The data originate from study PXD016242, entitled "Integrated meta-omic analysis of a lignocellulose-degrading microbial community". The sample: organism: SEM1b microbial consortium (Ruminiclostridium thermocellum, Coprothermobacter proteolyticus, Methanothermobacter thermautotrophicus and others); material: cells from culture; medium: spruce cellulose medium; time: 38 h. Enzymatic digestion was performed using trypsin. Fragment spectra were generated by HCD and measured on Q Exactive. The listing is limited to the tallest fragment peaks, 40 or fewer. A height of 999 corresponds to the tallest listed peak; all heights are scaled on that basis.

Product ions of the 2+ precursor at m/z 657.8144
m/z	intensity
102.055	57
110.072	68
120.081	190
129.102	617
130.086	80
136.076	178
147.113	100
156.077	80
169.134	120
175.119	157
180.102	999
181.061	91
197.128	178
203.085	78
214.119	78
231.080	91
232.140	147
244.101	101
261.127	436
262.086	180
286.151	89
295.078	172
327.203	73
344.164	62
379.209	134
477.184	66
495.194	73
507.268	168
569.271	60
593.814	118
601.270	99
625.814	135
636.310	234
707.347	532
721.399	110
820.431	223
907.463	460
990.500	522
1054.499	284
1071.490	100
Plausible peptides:
1. IM[Oxidation]M[Oxidation]SLAEQFGR, probability 99%
Chemical formula: C55H91N15O18S2
Error: +2.6 ppm
Intensity explained: 57%
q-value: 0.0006
Protein: thymidine phosphorylase (pdp, B5Y8P2)
Location: 220-230
Annotation: 102.06 -> immonium E, 120.08 -> immonium F, 175.12 -> y1, 197.13 -> b2-CH4SO, 232.14 -> y2, 261.13 -> b2, 295.08 -> int. M[Oxidation]M[Oxidation], 344.16 -> b3-CH4SO, 379.21 -> y3, 477.18 -> b4-H2O, 495.19 -> b4, 507.27 -> y4, 569.27 -> y10-CH4SO^2, 601.27 -> y10^2, 625.81 -> precursor-CH4SO^2, 636.31 -> y5, 707.35 -> y6, 820.43 -> y7, 907.46 -> y8, 990.50 -> y9-CH4SO, 1054.50 -> y9